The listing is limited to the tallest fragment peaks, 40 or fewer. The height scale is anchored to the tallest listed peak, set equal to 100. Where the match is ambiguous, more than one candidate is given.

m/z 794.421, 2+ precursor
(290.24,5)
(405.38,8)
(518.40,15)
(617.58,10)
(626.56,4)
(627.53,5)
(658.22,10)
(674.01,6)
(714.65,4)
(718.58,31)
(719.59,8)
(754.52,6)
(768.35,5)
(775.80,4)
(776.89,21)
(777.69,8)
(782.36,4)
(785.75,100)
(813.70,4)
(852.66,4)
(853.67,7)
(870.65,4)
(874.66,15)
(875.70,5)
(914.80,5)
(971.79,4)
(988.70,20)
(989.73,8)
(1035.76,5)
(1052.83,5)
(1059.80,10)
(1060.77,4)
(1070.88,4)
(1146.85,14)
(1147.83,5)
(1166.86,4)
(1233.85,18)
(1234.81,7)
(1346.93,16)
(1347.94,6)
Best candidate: QILSSANGVTVIDDR
P(correct): 99%
Other contenders: -
Modified residues: none; Molecular formula: C66H114N20O25; Monoisotopic mass: 1586.8264 Da; Explained intensity: 83%; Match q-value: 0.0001; Species: Selaginella moellendorffii
Fragment ions:
(290.24,5) (y2)
(405.38,8) (y3)
(518.40,15) (y4)
(617.58,10) (y5)
(626.56,4) (?)
(627.53,5) (?)
(658.22,10) (?)
(674.01,6) (y13^2+)
(714.65,4) (b7)
(718.58,31) (y6)
(719.59,8) (y6 isotope)
(754.52,6) (b8-17)
(768.35,5) (?)
(775.80,4) (?)
(776.89,21) (?)
(777.69,8) (?)
(782.36,4) (?)
(785.75,100) (parent-18^2+)
(813.70,4) (?)
(852.66,4) (b9-18)
(853.67,7) (b9-17)
(870.65,4) (b9)
(874.66,15) (y8)
(875.70,5) (y8 isotope)
(914.80,5) (?)
(971.79,4) (b10)
(988.70,20) (y9)
(989.73,8) (y9 isotope)
(1035.76,5) (?)
(1052.83,5) (b11-18)
(1059.80,10) (y10)
(1060.77,4) (y10 isotope)
(1070.88,4) (b11)
(1146.85,14) (y11)
(1147.83,5) (y11 isotope)
(1166.86,4) (b12-17)
(1233.85,18) (y12)
(1234.81,7) (y12 isotope)
(1346.93,16) (y13)
(1347.94,6) (y13 isotope)

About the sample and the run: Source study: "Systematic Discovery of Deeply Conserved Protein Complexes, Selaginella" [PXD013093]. Material from Selaginella moellendorffii was analysed. Sample details: run type: fraction series; material: green tissue; extract: native protein extract, size exclusion chromatography; fraction: SEC fraction 26. The peptides come from proteins digested with trypsin. The spectra were recorded on Orbitrap Fusion Lumos. Low-resolution MS/MS; allow 0.5 m/z on fragment masses.